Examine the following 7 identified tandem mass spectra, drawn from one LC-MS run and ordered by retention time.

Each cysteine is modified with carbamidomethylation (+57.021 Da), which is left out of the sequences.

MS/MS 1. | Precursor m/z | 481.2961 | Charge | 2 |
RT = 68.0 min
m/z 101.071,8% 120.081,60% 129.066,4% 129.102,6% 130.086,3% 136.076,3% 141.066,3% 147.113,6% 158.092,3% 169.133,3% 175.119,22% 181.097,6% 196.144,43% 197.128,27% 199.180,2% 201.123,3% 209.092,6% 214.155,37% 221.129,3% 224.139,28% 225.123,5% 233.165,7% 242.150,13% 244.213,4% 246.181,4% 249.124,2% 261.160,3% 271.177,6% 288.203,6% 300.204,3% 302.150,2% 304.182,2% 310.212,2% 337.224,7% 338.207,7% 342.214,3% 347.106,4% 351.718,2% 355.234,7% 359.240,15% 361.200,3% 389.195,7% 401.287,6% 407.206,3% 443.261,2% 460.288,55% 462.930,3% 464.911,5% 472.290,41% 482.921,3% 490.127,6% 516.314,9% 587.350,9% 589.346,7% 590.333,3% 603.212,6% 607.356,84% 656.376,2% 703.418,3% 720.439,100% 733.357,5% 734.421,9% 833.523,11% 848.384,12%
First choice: QLLFTALR
How sure: 0.99
Competing matches: none
PTMs: none | Source protein: Coatomer subunit gamma (EHI_040700, A0A8U0WPW7)
Explained peaks:
m/z 101.071,8%(a1+) 120.081,60%(immonium F) 129.066,4%(unknown) 129.102,6%(unknown) 130.086,3%(unknown) 136.076,3%(unknown) 141.066,3%(unknown) 147.113,6%(unknown) 158.092,3%(y1-NH3+) 169.133,3%(unknown) 175.119,22%(y1+) 181.097,6%(unknown) 196.144,43%(unknown) 197.128,27%(unknown) 199.180,2%(unknown) 201.123,3%(unknown) 209.092,6%(unknown) 214.155,37%(a2+) 221.129,3%(internal FT-CO) 224.139,28%(b2-H2O+) 225.123,5%(b2-NH3+) 233.165,7%(internal LF-CO) 242.150,13%(b2+) 244.213,4%(unknown) 246.181,4%(unknown) 249.124,2%(internal FT) 261.160,3%(internal LF) 271.177,6%(y2-NH3+) 288.203,6%(y2+) 300.204,3%(unknown) 302.150,2%(unknown) 304.182,2%(y5++) 310.212,2%(unknown) 337.224,7%(b3-H2O+) 338.207,7%(b3-NH3+) 342.214,3%(y3-NH3+) 347.106,4%(unknown) 351.718,2%(y6-H2O++) 355.234,7%(b3+) 359.240,15%(y3+) 361.200,3%(unknown) 389.195,7%(unknown) 401.287,6%(unknown) 407.206,3%(unknown) 443.261,2%(y4-NH3+) 460.288,55%(y4+) 462.930,3%(unknown) 464.911,5%(unknown) 472.290,41%(p-H2O++) 482.921,3%(unknown) 490.127,6%(unknown) 516.314,9%(unknown) 587.350,9%(unknown) 589.346,7%(y5-H2O+) 590.333,3%(y5-NH3+) 603.212,6%(unknown) 607.356,84%(y5+) 656.376,2%(b6-H2O+) 703.418,3%(y6-NH3+) 720.439,100%(y6+) 733.357,5%(unknown) 734.421,9%(unknown) 833.523,11%(y7+) 848.384,12%(unknown)
Probably mixed in: EPFADLLR/2 at m/z 480.76, with y3+ 401.287, y4+ 516.314, y5+ 587.350, y6+ 734.421

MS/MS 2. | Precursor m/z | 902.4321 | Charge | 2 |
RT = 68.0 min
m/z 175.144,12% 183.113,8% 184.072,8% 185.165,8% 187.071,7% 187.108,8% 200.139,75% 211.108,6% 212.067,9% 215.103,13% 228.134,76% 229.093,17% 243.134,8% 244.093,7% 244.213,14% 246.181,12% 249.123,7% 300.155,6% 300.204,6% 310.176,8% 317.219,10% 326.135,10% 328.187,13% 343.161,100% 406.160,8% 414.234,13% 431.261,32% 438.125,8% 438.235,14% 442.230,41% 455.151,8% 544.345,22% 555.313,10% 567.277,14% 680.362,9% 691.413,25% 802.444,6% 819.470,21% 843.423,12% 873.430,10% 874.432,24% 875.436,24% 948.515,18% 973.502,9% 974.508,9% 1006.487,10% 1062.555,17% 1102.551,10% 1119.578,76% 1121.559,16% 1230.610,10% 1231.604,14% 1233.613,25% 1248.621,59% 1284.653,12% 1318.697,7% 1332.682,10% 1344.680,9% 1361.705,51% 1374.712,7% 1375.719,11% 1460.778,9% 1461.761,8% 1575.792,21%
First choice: NNGGEVINYYIEGAYK
How sure: 0.90
Competing matches: none
PTMs: none | Source protein: Uncharacterized protein (EHI_035980, C4M7F7)
Explained peaks:
m/z 175.144,12%(unknown) 183.113,8%(unknown) 184.072,8%(unknown) 185.165,8%(unknown) 187.071,7%(unknown) 187.108,8%(unknown) 200.139,75%(unknown) 211.108,6%(unknown) 212.067,9%(b2-NH3+) 215.103,13%(unknown) 228.134,76%(unknown) 229.093,17%(b2+) 243.134,8%(unknown) 244.093,7%(unknown) 244.213,14%(unknown) 246.181,12%(unknown) 249.123,7%(unknown) 300.155,6%(unknown) 300.204,6%(unknown) 310.176,8%(y2+) 317.219,10%(unknown) 326.135,10%(unknown) 328.187,13%(unknown) 343.161,100%(unknown) 406.160,8%(unknown) 414.234,13%(unknown) 431.261,32%(unknown) 438.125,8%(unknown) 438.235,14%(y4+) 442.230,41%(unknown) 455.151,8%(b5-NH3+) 544.345,22%(unknown) 555.313,10%(unknown) 567.277,14%(y5+) 680.362,9%(y6+) 691.413,25%(unknown) 802.444,6%(unknown) 819.470,21%(unknown) 843.423,12%(y7+) 873.430,10%(unknown) 874.432,24%(unknown) 875.436,24%(unknown) 948.515,18%(unknown) 973.502,9%(unknown) 974.508,9%(unknown) 1006.487,10%(y8+) 1062.555,17%(unknown) 1102.551,10%(unknown) 1119.578,76%(unknown) 1121.559,16%(unknown) 1230.610,10%(unknown) 1231.604,14%(unknown) 1233.613,25%(y10+) 1248.621,59%(unknown) 1284.653,12%(unknown) 1318.697,7%(unknown) 1332.682,10%(y11+) 1344.680,9%(unknown) 1361.705,51%(unknown) 1374.712,7%(unknown) 1375.719,11%(unknown) 1460.778,9%(unknown) 1461.761,8%(unknown) 1575.792,21%(unknown)

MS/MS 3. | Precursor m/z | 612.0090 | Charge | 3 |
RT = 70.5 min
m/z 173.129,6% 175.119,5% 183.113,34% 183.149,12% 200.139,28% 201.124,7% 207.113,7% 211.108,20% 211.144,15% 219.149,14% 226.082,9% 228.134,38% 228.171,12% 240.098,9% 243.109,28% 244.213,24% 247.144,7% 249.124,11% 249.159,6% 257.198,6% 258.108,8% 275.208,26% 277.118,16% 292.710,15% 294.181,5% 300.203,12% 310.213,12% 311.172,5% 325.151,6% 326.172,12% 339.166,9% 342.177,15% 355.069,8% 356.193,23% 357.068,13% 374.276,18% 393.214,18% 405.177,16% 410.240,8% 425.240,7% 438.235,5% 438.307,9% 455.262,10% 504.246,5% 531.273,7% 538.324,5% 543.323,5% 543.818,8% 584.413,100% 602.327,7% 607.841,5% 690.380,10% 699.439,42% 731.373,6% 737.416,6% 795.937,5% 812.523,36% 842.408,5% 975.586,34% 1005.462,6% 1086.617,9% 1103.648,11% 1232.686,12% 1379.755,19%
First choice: LNQVFEQYIDPIVKK
How sure: 0.99
Competing matches: none
PTMs: none | Source protein: Nitrogen fixation protein NifU (EHI_049620, A0A8U0WQ51)
Explained peaks:
m/z 173.129,6%(unknown) 175.119,5%(unknown) 183.113,34%(unknown) 183.149,12%(internal PI-CO) 200.139,28%(a2+) 201.124,7%(unknown) 207.113,7%(unknown) 211.108,20%(b2-NH3+) 211.144,15%(internal PI) 219.149,14%(internal VF-CO) 226.082,9%(unknown) 228.134,38%(b2+) 228.171,12%(internal VK) 240.098,9%(internal EQ-H2O) 243.109,28%(internal NQ) 244.213,24%(unknown) 247.144,7%(internal VF) 249.124,11%(internal FE-CO) 249.159,6%(unknown) 257.198,6%(y2-H2O+) 258.108,8%(internal EQ) 275.208,26%(y2+) 277.118,16%(internal FE) 292.710,15%(y5++) 294.181,5%(unknown) 300.203,12%(unknown) 310.213,12%(internal PIV) 311.172,5%(unknown) 325.151,6%(unknown) 326.172,12%(internal IDP) 339.166,9%(b3-NH3+) 342.177,15%(internal NQV) 355.069,8%(unknown) 356.193,23%(b3+) 357.068,13%(unknown) 374.276,18%(y3+) 393.214,18%(unknown) 405.177,16%(internal FEQ) 410.240,8%(unknown) 425.240,7%(internal DPIV) 438.235,5%(b4-NH3+) 438.307,9%(internal PIVK) 455.262,10%(b4+) 504.246,5%(internal QVFE) 531.273,7%(unknown) 538.324,5%(unknown) 543.323,5%(y9-H2O++) 543.818,8%(y9-NH3++) 584.413,100%(y5+) 602.327,7%(b5+) 607.841,5%(y10-H2O++) 690.380,10%(y11++) 699.439,42%(y6+) 731.373,6%(b6+) 737.416,6%(unknown) 795.937,5%(unknown) 812.523,36%(y7+) 842.408,5%(b7-NH3+) 975.586,34%(y8+) 1005.462,6%(b8-NH3+) 1086.617,9%(y9-NH3+) 1103.648,11%(y9+) 1232.686,12%(y10+) 1379.755,19%(y11+)

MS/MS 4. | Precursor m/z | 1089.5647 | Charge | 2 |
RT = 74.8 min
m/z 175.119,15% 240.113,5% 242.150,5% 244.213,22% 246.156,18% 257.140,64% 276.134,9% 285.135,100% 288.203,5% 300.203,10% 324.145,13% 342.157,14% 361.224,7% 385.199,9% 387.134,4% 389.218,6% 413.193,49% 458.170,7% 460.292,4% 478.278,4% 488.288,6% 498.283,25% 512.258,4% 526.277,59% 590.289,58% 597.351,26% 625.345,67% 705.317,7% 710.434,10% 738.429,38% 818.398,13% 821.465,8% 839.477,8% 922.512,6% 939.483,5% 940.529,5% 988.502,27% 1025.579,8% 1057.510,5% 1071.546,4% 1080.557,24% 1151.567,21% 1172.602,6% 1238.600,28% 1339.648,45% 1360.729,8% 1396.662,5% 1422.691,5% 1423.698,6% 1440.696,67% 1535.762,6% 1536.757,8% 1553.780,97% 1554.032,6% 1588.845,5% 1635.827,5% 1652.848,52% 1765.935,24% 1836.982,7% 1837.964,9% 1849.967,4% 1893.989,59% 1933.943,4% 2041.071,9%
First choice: HFGALVLTTSYGILDNTEAR
How sure: 0.99
Competing matches: none
PTMs: none | Source protein: 40S ribosomal protein S15a, putative (EHI_073600, C4LXM0)
Explained peaks:
m/z 175.119,15%(y1+) 240.113,5%(unknown) 242.150,5%(internal GAL) 244.213,22%(unknown) 246.156,18%(y2+) 257.140,64%(a2+) 276.134,9%(internal FGA) 285.135,100%(b2+) 288.203,5%(unknown) 300.203,10%(unknown) 324.145,13%(b3-H2O+) 342.157,14%(b3+) 361.224,7%(unknown) 385.199,9%(a4+) 387.134,4%(unknown) 389.218,6%(internal FGAL) 413.193,49%(b4+) 458.170,7%(unknown) 460.292,4%(unknown) 478.278,4%(unknown) 488.288,6%(unknown) 498.283,25%(a5+) 512.258,4%(unknown) 526.277,59%(b5+) 590.289,58%(y5+) 597.351,26%(a6+) 625.345,67%(b6+) 705.317,7%(y6+) 710.434,10%(a7+) 738.429,38%(b7+) 818.398,13%(y7+) 821.465,8%(b8-H2O+) 839.477,8%(b8+) 922.512,6%(b9-H2O+) 939.483,5%(unknown) 940.529,5%(b9+) 988.502,27%(y9+) 1025.579,8%(unknown) 1057.510,5%(unknown) 1071.546,4%(unknown) 1080.557,24%(p-H2O++) 1151.567,21%(y10+) 1172.602,6%(b11-H2O+) 1238.600,28%(y11+) 1339.648,45%(y12+) 1360.729,8%(b13+) 1396.662,5%(unknown) 1422.691,5%(y13-H2O+) 1423.698,6%(y13-H2O+ isotope) 1440.696,67%(y13+) 1535.762,6%(y14-H2O+) 1536.757,8%(y14-NH3+) 1553.780,97%(y14+) 1554.032,6%(unknown) 1588.845,5%(b15+) 1635.827,5%(y15-NH3+) 1652.848,52%(y15+) 1765.935,24%(y16+) 1836.982,7%(y17+) 1837.964,9%(unknown) 1849.967,4%(unknown) 1893.989,59%(y18+) 1933.943,4%(unknown) 2041.071,9%(y19+)

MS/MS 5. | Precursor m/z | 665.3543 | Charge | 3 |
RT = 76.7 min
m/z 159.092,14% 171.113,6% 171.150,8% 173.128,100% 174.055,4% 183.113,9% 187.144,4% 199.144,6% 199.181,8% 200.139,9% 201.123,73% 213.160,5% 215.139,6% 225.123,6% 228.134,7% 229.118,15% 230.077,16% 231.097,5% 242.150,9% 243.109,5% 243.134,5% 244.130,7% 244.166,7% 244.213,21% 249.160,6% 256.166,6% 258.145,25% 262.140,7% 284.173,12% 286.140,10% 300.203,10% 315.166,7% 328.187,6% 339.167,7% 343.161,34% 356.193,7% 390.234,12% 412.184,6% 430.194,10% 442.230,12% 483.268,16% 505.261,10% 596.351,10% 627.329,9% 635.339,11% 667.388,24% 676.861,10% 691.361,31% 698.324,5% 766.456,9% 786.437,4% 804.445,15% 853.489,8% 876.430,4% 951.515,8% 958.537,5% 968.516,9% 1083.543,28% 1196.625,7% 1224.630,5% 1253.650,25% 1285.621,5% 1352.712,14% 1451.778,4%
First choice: SINDLVVGIDDSVAIAQHK
How sure: 0.99
Competing matches: none
PTMs: none | Source protein: Uncharacterized protein (EHI_140680, C4M3P0)
Explained peaks:
m/z 159.092,14%(unknown) 171.113,6%(internal GI) 171.150,8%(internal VV-CO) 173.128,100%(a2+) 174.055,4%(unknown) 183.113,9%(b2-H2O+) 187.144,4%(unknown) 199.144,6%(internal VV) 199.181,8%(unknown) 200.139,9%(internal IN-CO) 201.123,73%(b2+) 213.160,5%(internal LV) 215.139,6%(unknown) 225.123,6%(unknown) 228.134,7%(internal IN) 229.118,15%(internal DL) 230.077,16%(internal ND) 231.097,5%(unknown) 242.150,9%(unknown) 243.109,5%(unknown) 243.134,5%(unknown) 244.130,7%(unknown) 244.166,7%(unknown) 244.213,21%(unknown) 249.160,6%(unknown) 256.166,6%(internal VVG) 258.145,25%(internal SVA) 262.140,7%(unknown) 284.173,12%(y2+) 286.140,10%(internal GID) 300.203,10%(unknown) 315.166,7%(b3+) 328.187,6%(internal DLV) 339.167,7%(unknown) 343.161,34%(internal IND) 356.193,7%(unknown) 390.234,12%(unknown) 412.184,6%(b4-H2O+) 430.194,10%(b4+) 442.230,12%(internal NDLV) 483.268,16%(y4+) 505.261,10%(unknown) 596.351,10%(y5+) 627.329,9%(y12++) 635.339,11%(unknown) 667.388,24%(y6+) 676.861,10%(y13++) 691.361,31%(unknown) 698.324,5%(unknown) 766.456,9%(y7+) 786.437,4%(unknown) 804.445,15%(unknown) 853.489,8%(y8+) 876.430,4%(unknown) 951.515,8%(unknown) 958.537,5%(unknown) 968.516,9%(y9+) 1083.543,28%(y10+) 1196.625,7%(y11+) 1224.630,5%(unknown) 1253.650,25%(y12+) 1285.621,5%(unknown) 1352.712,14%(y13+) 1451.778,4%(y14+)

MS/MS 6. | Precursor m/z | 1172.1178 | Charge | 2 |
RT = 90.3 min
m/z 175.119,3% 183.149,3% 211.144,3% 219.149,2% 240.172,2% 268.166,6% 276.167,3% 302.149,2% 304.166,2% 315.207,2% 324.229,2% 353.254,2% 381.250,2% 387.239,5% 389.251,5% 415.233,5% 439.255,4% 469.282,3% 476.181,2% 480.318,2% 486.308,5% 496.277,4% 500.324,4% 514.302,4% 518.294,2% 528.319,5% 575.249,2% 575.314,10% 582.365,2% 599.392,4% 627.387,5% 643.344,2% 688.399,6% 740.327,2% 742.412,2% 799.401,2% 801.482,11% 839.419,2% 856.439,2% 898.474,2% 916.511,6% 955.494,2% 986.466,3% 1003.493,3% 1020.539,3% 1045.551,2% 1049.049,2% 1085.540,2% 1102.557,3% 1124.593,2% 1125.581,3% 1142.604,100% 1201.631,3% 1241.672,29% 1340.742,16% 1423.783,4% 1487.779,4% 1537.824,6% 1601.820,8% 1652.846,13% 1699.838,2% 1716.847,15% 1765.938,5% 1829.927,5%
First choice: VFGPLLDNM(ox)VVPEDILGELTR
How sure: 0.99
Competing matches: none
PTMs: oxidation on M9
Explained peaks:
m/z 175.119,3%(y1+) 183.149,3%(internal PL-CO) 211.144,3%(internal PL) 219.149,2%(a2+) 240.172,2%(unknown) 268.166,6%(internal GPL) 276.167,3%(y2+) 302.149,2%(internal FGP) 304.166,2%(b3+) 315.207,2%(unknown) 324.229,2%(internal PLL) 353.254,2%(unknown) 381.250,2%(internal GPLL) 387.239,5%(unknown) 389.251,5%(y3+) 415.233,5%(internal FGPL) 439.255,4%(internal PLLD) 469.282,3%(unknown) 476.181,2%(internal DNM(ox)V) 480.318,2%(unknown) 486.308,5%(a5+) 496.277,4%(unknown) 500.324,4%(unknown) 514.302,4%(b5+) 518.294,2%(y4+) 528.319,5%(unknown) 575.249,2%(unknown) 575.314,10%(y5+) 582.365,2%(unknown) 599.392,4%(a6+) 627.387,5%(b6+) 643.344,2%(unknown) 688.399,6%(y6+) 740.327,2%(unknown) 742.412,2%(b7+) 799.401,2%(unknown) 801.482,11%(y7+) 839.419,2%(unknown) 856.439,2%(unknown) 898.474,2%(unknown) 916.511,6%(y8+) 955.494,2%(unknown) 986.466,3%(b9-NH3+) 1003.493,3%(b9+) 1020.539,3%(y18++) 1045.551,2%(y9+) 1049.049,2%(y19++) 1085.540,2%(b10-NH3+) 1102.557,3%(b10+) 1124.593,2%(y10-H2O+) 1125.581,3%(y10-NH3+) 1142.604,100%(y10+) 1201.631,3%(b11+) 1241.672,29%(y11+) 1340.742,16%(y12+) 1423.783,4%(y13-CH4SO+) 1487.779,4%(y13+) 1537.824,6%(y14-CH4SO+) 1601.820,8%(y14+) 1652.846,13%(y15-CH4SO+) 1699.838,2%(unknown) 1716.847,15%(y15+) 1765.938,5%(y16-CH4SO+) 1829.927,5%(y16+)

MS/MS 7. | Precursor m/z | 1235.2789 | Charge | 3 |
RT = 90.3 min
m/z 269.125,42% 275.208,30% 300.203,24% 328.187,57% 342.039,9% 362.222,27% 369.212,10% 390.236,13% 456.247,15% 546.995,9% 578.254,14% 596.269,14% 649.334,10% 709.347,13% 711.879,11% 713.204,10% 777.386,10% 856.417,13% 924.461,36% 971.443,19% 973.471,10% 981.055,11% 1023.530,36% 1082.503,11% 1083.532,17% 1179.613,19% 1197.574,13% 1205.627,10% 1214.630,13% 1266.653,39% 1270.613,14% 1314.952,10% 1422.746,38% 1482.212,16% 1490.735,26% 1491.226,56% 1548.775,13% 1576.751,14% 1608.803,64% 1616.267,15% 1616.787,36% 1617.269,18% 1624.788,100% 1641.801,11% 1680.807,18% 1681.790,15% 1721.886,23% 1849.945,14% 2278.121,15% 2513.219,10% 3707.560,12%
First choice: DIVQPGNPTELFDNWQQIGEGVSGVVFQCVDKK
How sure: 0.99
Competing matches: none
PTMs: only the fixed ones | Source protein: Protein kinase, putative (EHI_148900, C4LT57)
Explained peaks:
m/z 269.125,42%(internal PGN) 275.208,30%(y2+) 300.203,24%(unknown) 328.187,57%(b3+) 342.039,9%(unknown) 362.222,27%(unknown) 369.212,10%(unknown) 390.236,13%(y3+) 456.247,15%(b4+) 546.995,9%(unknown) 578.254,14%(unknown) 596.269,14%(internal PGNPTE) 649.334,10%(y5+) 709.347,13%(unknown) 711.879,11%(y13++) 713.204,10%(unknown) 777.386,10%(y6+) 856.417,13%(unknown) 924.461,36%(y7+) 971.443,19%(unknown) 973.471,10%(unknown) 981.055,11%(unknown) 1023.530,36%(y8+) 1082.503,11%(unknown) 1083.532,17%(unknown) 1179.613,19%(y10+) 1197.574,13%(unknown) 1205.627,10%(unknown) 1214.630,13%(unknown) 1266.653,39%(y11+) 1270.613,14%(y22++) 1314.952,10%(unknown) 1422.746,38%(y13+) 1482.212,16%(y26-NH3++) 1490.735,26%(y26++) 1491.226,56%(y26++ isotope) 1548.775,13%(unknown) 1576.751,14%(unknown) 1608.803,64%(y15+) 1616.267,15%(y29-NH3++) 1616.787,36%(unknown) 1617.269,18%(unknown) 1624.788,100%(y29++) 1641.801,11%(unknown) 1680.807,18%(unknown) 1681.790,15%(unknown) 1721.886,23%(y16+) 1849.945,14%(y17+) 2278.121,15%(y20+) 2513.219,10%(unknown) 3707.560,12%(unknown)

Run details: The sample is from Entamoeba histolytica HM-1:IMSS. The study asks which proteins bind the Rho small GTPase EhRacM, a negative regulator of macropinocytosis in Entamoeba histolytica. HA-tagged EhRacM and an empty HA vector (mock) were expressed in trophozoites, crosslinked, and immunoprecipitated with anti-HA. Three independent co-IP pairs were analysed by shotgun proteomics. The sample was digested using trypsin. Mass spectrometer used: Orbitrap Fusion Lumos.